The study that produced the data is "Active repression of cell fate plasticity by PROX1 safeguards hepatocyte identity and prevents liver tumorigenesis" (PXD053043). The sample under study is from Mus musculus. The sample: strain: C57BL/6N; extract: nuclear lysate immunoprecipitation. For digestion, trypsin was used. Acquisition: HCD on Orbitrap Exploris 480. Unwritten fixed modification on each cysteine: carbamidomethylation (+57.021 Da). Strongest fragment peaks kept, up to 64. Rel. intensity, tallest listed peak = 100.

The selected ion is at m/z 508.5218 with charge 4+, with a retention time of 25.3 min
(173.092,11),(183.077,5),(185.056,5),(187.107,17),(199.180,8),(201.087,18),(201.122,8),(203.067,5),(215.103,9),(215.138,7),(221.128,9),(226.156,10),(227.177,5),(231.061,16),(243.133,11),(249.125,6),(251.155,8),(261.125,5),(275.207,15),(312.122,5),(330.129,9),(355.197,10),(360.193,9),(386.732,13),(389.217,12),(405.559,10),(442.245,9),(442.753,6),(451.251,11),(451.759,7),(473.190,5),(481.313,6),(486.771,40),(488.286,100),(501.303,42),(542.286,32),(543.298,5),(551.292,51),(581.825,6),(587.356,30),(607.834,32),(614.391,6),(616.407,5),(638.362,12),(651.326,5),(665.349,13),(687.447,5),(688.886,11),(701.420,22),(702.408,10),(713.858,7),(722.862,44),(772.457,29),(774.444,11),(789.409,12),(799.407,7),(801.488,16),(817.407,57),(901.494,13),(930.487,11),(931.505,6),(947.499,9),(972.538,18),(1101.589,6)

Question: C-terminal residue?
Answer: That is lysine (K).

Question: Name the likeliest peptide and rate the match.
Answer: KPYVVN[Deamidated]DLEAEASLPEKK [99%]

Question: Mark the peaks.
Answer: 173.092 internal EA-CO, 183.077 internal EA-H2O, 187.107 internal VN[Deamidated]-CO, 201.087 internal EA, 201.122 internal SL, 203.067 internal N[Deamidated]D-CO, 215.103 internal VN[Deamidated], 215.138 internal LE-CO, 226.156 b2, 231.061 internal N[Deamidated]D, 243.133 internal LE, 251.155 y4^2, 261.125 internal PY, 275.207 y2, 330.129 internal VN[Deamidated]D, 355.197 internal PEK, 360.193 internal PYV, 386.732 y7^2, 389.217 b3, 405.559 y11^3, 442.245 y8-H2O^2, 451.251 y8^2, 473.190 internal N[Deamidated]DLE, 486.771 y9^2, 488.286 b4, 501.303 y4, 542.286 y10-H2O^2, 551.292 y10^2, 587.356 b5, 607.834 y11^2, 614.391 y5, 665.349 y12^2, 701.420 y6, 713.858 y13-H2O^2, 722.862 y13^2, 772.457 y7, 789.409 a7, 799.407 b7-H2O, 817.407 b7, 901.494 y8, 930.487 b8, 972.538 y9, 1101.589 y10